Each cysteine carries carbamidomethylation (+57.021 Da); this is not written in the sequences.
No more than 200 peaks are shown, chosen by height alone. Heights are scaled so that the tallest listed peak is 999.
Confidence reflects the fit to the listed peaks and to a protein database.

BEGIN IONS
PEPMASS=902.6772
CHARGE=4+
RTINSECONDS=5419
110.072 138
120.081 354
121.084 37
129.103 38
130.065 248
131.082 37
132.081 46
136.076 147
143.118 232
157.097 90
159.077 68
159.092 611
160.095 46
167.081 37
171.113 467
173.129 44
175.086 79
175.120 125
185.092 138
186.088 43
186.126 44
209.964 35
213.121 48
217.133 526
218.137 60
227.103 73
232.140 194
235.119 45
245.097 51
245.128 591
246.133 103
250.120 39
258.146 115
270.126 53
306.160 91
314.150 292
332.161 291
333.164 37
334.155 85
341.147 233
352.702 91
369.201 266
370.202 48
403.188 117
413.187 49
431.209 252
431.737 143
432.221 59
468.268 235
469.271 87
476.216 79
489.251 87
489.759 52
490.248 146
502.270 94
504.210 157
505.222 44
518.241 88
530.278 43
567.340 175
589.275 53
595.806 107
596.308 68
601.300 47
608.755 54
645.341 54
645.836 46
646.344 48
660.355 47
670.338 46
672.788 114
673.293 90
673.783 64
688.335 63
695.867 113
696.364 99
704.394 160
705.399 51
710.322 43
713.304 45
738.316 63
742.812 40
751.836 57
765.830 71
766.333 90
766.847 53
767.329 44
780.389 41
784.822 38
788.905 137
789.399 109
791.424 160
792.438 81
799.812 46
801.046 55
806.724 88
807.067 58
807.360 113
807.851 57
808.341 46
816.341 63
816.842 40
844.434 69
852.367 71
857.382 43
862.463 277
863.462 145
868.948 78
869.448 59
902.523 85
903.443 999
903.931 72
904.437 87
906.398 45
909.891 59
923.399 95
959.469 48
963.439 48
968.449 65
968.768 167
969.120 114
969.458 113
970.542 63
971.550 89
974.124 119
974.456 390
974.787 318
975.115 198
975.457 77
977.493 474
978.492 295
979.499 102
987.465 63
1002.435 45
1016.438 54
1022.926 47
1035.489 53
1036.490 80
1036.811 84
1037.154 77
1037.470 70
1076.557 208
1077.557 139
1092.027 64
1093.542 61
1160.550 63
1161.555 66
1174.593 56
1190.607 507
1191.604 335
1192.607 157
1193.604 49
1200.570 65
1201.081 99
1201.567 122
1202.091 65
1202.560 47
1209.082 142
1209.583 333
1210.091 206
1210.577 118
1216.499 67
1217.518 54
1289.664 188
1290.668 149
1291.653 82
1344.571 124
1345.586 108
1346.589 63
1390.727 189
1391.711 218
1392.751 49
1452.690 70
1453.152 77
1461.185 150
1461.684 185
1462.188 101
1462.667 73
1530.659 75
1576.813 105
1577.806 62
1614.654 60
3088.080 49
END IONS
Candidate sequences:
1) VASPFWPENYPHNSNYQWTVNVN[Deamidated]ASHVVHGR 99%
Modified residues: deamidation on N23 | Elemental formula: C164H227N47O47 | Theoretical neutral mass: 3606.6817 Da | Share of listed intensity explained: 63% | Measured neutral mass: 3606.680 Da
Peak assignments:
159.09 → immonium W
245.13 → int. PF
217.13 → int. PF-CO
1190.61 → y11+
977.49 → y9+
171.11 → b2+
974.46 → y25+++ iso1
120.08 → immonium F
1191.60 → y11+ iso1
1209.58 → y21++ iso1
974.79 → y25+++ iso2
978.49 → y9+ iso1
314.15 → int. SPF-H2O
332.16 → int. SPF
862.46 → y8+
369.20 → y3+
431.21 → int. PFW
468.27 → y4+
341.15 → int. PEN
143.12 → a2+
1076.56 → y10+
1210.09 → y21++ iso2
975.12 → y25+++ iso3
232.14 → y2+
1390.73 → y13+
1289.66 → y12+
567.34 → y5+
791.42 → y7+
704.39 → y6+
504.21 → int. PENY
1192.61 → y11+ iso2
1290.67 → y12+ iso1
136.08 → immonium Y
863.46 → y8+ iso1
431.74 → y8++
1209.08 → y21++
1077.56 → y10+ iso1
110.07 → immonium H
185.09 → int. SP
788.91 → y14++
175.12 → y1+
974.12 → y25+++
258.15 → b3+
695.87 → y13++
595.81 → y11++
1576.81 → y14+
246.13 → int. PF iso1
979.50 → y9+ iso2
696.36 → y13++ iso1
1201.08 → y21-NH3++ iso1
502.27 → b5+
352.70 → y6++
306.16 → int. FW-CO
157.10 → int. SP-CO
518.24 → int. SPFW
489.25 → y9++
469.27 → y4+ iso1
334.16 → int. FW
227.10 → int. PE
844.43 → y15-NH3++
159.08 → int. AS
596.31 → y11++ iso1
1200.57 → y21-NH3++
1092.03 → y19++
688.34 → b6+
1160.55 → y20++
1577.81 → y14+ iso1
218.14 → int. PF-CO iso1
645.34 → y12++
1016.44 → b17++
705.40 → y6+ iso1
1193.60 → y11+ iso3
959.47 → y9-H2O+
370.20 → y3+ iso1
660.36 → a6+
160.10 → immonium W iso1
670.34 → b6-H2O+
235.12 → int. PH
713.30 → int. PHNSNY
530.28 → y10-NH3++
780.39 → y14-NH3++
121.08 → immonium F iso1
167.08 → int. SP-H2O
131.08 → int. AS-CO
333.16 → int. SPF iso1

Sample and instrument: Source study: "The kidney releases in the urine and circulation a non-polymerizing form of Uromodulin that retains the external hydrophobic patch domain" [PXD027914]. The sample analysed here came from Homo sapiens. Recorded for this sample: material: urine; method: Orbitrap Exploris 480, FAIMS 3 compensation voltages, 180 min gradient. Proteins were digested with trypsin. How were the ions fragmented? By HCD.